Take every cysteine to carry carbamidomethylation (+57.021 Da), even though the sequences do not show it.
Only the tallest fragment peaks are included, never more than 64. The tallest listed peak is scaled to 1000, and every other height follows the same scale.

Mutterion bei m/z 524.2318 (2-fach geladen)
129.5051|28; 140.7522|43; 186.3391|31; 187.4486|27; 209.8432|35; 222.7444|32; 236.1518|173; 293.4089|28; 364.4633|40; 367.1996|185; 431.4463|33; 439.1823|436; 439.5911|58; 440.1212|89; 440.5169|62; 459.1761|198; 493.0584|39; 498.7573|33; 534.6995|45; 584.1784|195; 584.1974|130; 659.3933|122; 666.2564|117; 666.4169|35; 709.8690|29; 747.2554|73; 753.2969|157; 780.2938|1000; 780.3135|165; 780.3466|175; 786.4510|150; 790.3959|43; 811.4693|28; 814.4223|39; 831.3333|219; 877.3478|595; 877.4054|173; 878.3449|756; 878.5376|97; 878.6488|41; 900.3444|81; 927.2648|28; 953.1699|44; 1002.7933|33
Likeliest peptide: GIPNY[Phospho]EFK (prob. 0.90)
Calculated monoisotopic mass: 1046.4474 Da; Intensity explained: 38%; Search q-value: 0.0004; Protein: Ubiquitin recognition factor in ER-associated degradation protein 1 (UFD1, Q92890); Observed mass: 1046.449 Da; Order taken from the database: G1-I2, Y5-K8
Peak identities: {"y4": 666.26, "y5 +N": 780.29, "y6 +P": 877.35, "y6++": 439.18, "int(PNY[Phospho]E)": 584.18}

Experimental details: The sample was obtained from Homo sapiens. The sample: strain: HEK293T; material: cell lysate; extract: TiO2 phosphopeptide enrichment. Enzyme: trypsin.